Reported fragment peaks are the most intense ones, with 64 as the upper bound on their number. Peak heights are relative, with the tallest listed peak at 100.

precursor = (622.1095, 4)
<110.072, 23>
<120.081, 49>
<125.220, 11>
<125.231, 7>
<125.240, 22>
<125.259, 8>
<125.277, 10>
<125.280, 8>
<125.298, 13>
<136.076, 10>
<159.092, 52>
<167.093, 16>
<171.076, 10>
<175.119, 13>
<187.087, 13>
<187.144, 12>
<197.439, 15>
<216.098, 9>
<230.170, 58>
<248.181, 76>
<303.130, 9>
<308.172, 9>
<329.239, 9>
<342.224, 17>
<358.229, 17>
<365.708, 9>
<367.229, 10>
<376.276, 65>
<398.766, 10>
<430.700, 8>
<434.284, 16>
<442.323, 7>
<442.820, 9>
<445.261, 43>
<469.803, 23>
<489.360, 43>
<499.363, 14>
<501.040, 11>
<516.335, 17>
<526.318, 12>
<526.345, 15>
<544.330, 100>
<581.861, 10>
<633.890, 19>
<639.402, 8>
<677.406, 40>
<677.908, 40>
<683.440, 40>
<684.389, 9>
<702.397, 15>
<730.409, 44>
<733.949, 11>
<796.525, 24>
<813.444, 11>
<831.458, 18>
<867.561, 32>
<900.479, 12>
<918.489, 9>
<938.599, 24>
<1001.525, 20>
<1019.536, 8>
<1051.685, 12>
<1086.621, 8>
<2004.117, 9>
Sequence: (tmt)-QSVWTSTISSQLAALH(cam)LK(tmt) [probable, 90%]
Mods: a TMT 6/10/11-plex tag on the N-terminus, carbamidomethylation on H16 and a TMT 6/10/11-plex tag on K18
Bonds covered: 16 of 17
Protein: Dihydropteridine reductase (QDPR, A0A8C5BYW3)
Location: 247-264
Observed mass: 2484.409 Da
Order not fixed by the main ion series: S10-Q11
Assigned peaks:
544.330: b3
376.276: y1
230.170: intact tag
159.092: Imm-W
730.409: b4
489.360: y2
445.261: b2
683.440: y3
677.908: y10++ isotope
677.406: y10++
867.561: y5
938.599: y6
796.525: y4
110.072: Imm-H
469.803: y6++
1001.525: b7-H2O
633.890: y9++
831.458: b5
342.224: y3++
358.229: b1
516.335: a3
434.284: y5++
526.345: y7++
1051.685: y7
526.318: b3-H2O
900.479: b6-H2O
733.949: y11++
813.444: b5-H2O
398.766: y4++
581.861: y8-NH3++
303.130: int(SSQ)
308.172: int(LH(cam))
918.489: b6
216.098: int(SQ)
1019.536: b7

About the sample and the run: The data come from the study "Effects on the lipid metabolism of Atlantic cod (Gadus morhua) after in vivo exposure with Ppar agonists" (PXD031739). The sample comes from Gadus morhua. Recorded for this sample: material: liver. Peptides were generated by digestion with trypsin. Fragmentation by HCD; spectra measured on Q Exactive.